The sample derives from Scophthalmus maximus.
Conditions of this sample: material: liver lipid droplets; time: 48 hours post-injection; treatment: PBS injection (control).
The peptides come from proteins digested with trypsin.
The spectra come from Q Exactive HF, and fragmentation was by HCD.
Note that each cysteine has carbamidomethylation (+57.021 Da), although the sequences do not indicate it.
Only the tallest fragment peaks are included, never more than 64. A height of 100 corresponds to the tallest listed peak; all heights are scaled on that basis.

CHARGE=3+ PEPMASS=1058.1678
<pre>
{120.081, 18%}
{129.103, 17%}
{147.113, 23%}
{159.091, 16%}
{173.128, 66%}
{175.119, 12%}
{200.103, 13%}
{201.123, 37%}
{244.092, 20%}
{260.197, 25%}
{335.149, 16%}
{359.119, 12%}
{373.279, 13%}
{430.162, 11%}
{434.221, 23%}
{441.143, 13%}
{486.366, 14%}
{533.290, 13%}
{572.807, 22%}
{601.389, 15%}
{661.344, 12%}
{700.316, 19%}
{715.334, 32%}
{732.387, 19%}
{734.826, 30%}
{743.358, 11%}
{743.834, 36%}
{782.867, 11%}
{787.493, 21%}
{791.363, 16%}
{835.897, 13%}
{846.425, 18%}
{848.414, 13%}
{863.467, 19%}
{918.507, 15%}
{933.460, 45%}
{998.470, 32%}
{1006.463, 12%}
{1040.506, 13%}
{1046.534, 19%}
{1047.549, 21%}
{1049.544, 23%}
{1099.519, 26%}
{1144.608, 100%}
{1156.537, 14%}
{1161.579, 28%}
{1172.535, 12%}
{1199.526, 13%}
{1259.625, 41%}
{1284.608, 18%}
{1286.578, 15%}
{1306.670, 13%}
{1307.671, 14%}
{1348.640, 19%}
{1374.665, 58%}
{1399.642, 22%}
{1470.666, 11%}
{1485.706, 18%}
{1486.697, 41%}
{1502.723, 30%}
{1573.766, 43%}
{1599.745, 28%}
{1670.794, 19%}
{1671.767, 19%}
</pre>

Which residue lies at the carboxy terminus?
That is lysine (K).

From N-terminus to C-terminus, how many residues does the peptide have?
The peptide is 27 residues long.

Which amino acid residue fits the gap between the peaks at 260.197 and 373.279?
A residue mass of 113.084, that of leucine or isoleucine (L/I), matches the observed gap of 113.082.

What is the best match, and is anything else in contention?
1. TVNEDRPWTGQDSLAQDDPEMWDLLLK (confidence 0.99)

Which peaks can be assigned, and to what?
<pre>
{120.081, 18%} [unassigned]
{129.103, 17%} [y1-H2O]
{147.113, 23%} [y1]
{159.091, 16%} [imm. W]
{173.128, 66%} [a2]
{175.119, 12%} [unassigned]
{200.103, 13%} [int(AQ)]
{201.123, 37%} [b2]
{244.092, 20%} [int(NE)]
{260.197, 25%} [y2]
{335.149, 16%} [unassigned]
{359.119, 12%} [int(NED)]
{373.279, 13%} [y3]
{430.162, 11%} [unassigned]
{434.221, 23%} [unassigned]
{441.143, 13%} [unassigned]
{486.366, 14%} [y4]
{533.290, 13%} [unassigned]
{572.807, 22%} [y9++]
{601.389, 15%} [y5]
{661.344, 12%} [unassigned]
{700.316, 19%} [b12++]
{715.334, 32%} [b6]
{732.387, 19%} [unassigned]
{734.826, 30%} [b13-H2O++]
{743.358, 11%} [y12-NH3++]
{743.834, 36%} [b13++]
{782.867, 11%} [unassigned]
{787.493, 21%} [unassigned]
{791.363, 16%} [b14-H2O++]
{835.897, 13%} [b15++]
{846.425, 18%} [unassigned]
{848.414, 13%} [unassigned]
{863.467, 19%} [unassigned]
{918.507, 15%} [y7]
{933.460, 45%} [unassigned]
{998.470, 32%} [b8]
{1006.463, 12%} [unassigned]
{1040.506, 13%} [unassigned]
{1046.534, 19%} [unassigned]
{1047.549, 21%} [y8]
{1049.544, 23%} [unassigned]
{1099.519, 26%} [b9]
{1144.608, 100%} [y9]
{1156.537, 14%} [b10]
{1161.579, 28%} [unassigned]
{1172.535, 12%} [y20-NH3++]
{1199.526, 13%} [unassigned]
{1259.625, 41%} [y10]
{1284.608, 18%} [b11]
{1286.578, 15%} [unassigned]
{1306.670, 13%} [unassigned]
{1307.671, 14%} [unassigned]
{1348.640, 19%} [unassigned]
{1374.665, 58%} [y11]
{1399.642, 22%} [b12]
{1470.666, 11%} [unassigned]
{1485.706, 18%} [y12-NH3]
{1486.697, 41%} [y25++]
{1502.723, 30%} [y12]
{1573.766, 43%} [y13]
{1599.745, 28%} [b14]
{1670.794, 19%} [b15]
{1671.767, 19%} [unassigned]
</pre>

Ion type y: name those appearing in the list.
y1, y2, y3, y4, y5, y7, y8, y9, y10, y11, y12, y13 and y25.

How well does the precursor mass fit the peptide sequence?
With a calculated m/z of 1058.1679, the error comes to -0.1 ppm.